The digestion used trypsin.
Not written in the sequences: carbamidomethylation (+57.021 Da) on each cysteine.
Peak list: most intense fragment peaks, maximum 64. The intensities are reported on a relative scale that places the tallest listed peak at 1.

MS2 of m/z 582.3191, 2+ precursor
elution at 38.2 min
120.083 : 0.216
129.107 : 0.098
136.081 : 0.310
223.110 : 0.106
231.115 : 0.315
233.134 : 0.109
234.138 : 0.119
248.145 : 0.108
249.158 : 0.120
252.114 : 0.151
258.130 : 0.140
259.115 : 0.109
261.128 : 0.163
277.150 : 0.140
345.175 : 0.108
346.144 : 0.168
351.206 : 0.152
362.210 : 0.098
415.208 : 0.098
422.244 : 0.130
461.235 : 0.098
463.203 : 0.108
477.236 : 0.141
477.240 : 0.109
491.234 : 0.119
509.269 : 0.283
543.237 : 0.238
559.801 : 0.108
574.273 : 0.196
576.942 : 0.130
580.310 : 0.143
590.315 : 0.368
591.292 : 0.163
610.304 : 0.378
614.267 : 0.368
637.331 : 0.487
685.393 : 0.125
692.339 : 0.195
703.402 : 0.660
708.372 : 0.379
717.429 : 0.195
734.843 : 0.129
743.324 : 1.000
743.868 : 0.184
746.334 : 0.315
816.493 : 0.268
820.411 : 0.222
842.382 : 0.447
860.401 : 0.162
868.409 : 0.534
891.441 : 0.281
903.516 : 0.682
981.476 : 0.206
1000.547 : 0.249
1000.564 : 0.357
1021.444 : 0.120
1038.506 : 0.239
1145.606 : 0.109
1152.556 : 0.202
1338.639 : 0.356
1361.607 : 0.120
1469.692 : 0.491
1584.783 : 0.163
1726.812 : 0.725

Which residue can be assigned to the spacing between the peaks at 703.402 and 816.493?
The step is 113.091; leucine or isoleucine (L/I) has residue mass 113.084 and matches it.

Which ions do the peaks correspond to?
362.210 → y3 +QSK
477.236 → y4 +D
590.315 → y5 +I
703.402 → y6 +I
816.493 → y7 +I
903.516 → y8 +S
1000.564 → y9 +P
261.128 → b2 +YP
461.235 → b4 +SI
345.175 → y3-NH3
685.393 → y6-H2O

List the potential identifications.
#1 YPSIIIDQSK | 99%

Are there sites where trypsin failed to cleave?
None.

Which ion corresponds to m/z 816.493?
The ion y7 gives the peak at m/z 816.493; it corresponds to the last 7 residues (IIIDQSK), charge 1+.

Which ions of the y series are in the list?
y3, y4, y5, y6, y7, y8 and y9.